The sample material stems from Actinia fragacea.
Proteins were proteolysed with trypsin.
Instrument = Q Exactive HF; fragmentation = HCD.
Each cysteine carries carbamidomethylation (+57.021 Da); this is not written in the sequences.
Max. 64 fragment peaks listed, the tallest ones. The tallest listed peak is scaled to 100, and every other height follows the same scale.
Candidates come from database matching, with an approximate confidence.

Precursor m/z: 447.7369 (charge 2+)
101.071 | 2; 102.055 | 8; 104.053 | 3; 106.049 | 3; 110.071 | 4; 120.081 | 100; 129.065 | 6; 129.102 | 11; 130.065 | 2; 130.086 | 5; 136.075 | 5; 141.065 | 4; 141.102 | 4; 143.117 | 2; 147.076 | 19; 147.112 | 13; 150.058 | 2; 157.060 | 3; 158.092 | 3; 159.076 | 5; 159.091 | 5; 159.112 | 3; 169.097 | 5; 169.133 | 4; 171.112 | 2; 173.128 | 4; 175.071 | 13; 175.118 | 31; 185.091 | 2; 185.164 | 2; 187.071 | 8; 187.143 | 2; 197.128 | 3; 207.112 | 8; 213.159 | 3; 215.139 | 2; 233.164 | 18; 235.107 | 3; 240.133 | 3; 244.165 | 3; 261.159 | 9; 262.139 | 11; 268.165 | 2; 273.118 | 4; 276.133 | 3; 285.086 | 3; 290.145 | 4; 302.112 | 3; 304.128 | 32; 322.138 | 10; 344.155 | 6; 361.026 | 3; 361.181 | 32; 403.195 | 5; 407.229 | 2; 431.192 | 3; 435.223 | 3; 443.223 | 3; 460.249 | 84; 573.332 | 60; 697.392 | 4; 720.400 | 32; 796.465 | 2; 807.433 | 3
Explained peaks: y1 = 175.118, y2 = 290.145, y3 = 361.181, y4 = 460.249, y5 = 573.332, y6 = 720.400, y7 = 807.433, b2 = 175.071, b3 = 322.138, b4 = 435.223, y1-17 = 158.092, y2-17 = 273.118, y3-17 = 344.155, y4-17 = 443.223, b2-18 = 157.060, b3-18 = 304.128, a2 = 147.076, a4 = 407.229, internal VA-28 = 143.117, internal AD-28 = 159.076, internal VA = 171.112, internal LV-28 = 185.164, internal AD = 187.071, internal SF-28 = 207.112, internal LV = 213.159, internal FL-28 = 233.164, internal SF = 235.107, internal FL = 261.159, imm F = 120.081
Candidate: SSFLVADR (very high)
Modifications: none; Molecular formula: C39H63N11O13; Bonds covered: 7 of 7; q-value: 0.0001; Protein match: Endoplasmin-like (LOC116304863, A0A6P8IX34); Protein positions: 209-216; Neutral mass: 893.459 Da; Termini: one end was not made by the enzyme; Order not shown by the fragments: none